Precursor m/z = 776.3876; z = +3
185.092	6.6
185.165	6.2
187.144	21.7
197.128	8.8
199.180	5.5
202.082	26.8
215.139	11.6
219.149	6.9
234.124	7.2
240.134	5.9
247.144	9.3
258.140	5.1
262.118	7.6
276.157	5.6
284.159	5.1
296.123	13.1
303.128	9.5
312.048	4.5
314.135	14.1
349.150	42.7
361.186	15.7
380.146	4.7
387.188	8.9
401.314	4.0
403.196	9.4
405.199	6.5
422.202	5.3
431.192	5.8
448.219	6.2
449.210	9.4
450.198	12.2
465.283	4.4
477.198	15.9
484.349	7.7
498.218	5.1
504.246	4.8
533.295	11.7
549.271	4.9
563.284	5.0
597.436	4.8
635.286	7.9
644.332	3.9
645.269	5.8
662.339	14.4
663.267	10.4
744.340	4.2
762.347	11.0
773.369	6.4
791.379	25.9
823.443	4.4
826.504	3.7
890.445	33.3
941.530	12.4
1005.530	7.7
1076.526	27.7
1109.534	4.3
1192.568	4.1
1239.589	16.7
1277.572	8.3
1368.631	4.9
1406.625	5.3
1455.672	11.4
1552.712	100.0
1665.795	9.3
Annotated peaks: {"y(2) +EK": 276.157, "y(3) +E": 405.199, "y(4) +K": 533.295, "y(6) +EE": 791.379, "y(7) +V": 890.445, "y(8) +W": 1076.526, "y(9) +Y": 1239.589, "y(10) +E": 1368.631, "y(11) +S": 1455.672, "y(12) +P": 1552.712, "b(2) +IT": 215.139, "b(5) +SNF": 563.284, "b(14)": 1665.795, "y(2)-H2O": 258.140, "y(3)-H2O": 387.188, "y(6)-H2O": 773.369, "b(2)-H2O": 197.128, "b(3)-H2O": 284.159, "b(6)-H2O": 644.332, "a(2)": 187.144, "int. PS": 185.092, "int. SN": 202.082, "int. FV-CO": 219.149, "int. NF-CO": 234.124, "int. FV": 247.144, "int. NF": 262.118, "int. PSE-H2O": 296.123, "int. TSN": 303.128, "int. PSE": 314.135, "int. SNF": 349.150, "int. NFV": 361.186, "int. SEY": 380.146, "int. SNFV": 448.219, "int. TSNF": 450.198, "int. PSEY": 477.198, "int. PSEYWV": 762.347}
Possible identities: {"ITSNFVIPSEYWVEEKEEK": 0.99}
Theoretical neutral mass: 2326.1369 Da; Share of listed intensity explained: 75%; Observed mass: 2326.141 Da; Residues whose order the peaks leave open: I1-T2, S3-F5, V6-I7, E18-K19

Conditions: Source organism: Homo sapiens. Recorded for this sample: strain: SupT1; material: virion RNA interactome capture eluate (oligo(dT) capture of purified viral particles). Peptides were produced with trypsin as the protease. Instrument | Q Exactive. Charge deconvolution was applied to those fragments whose charge was readable.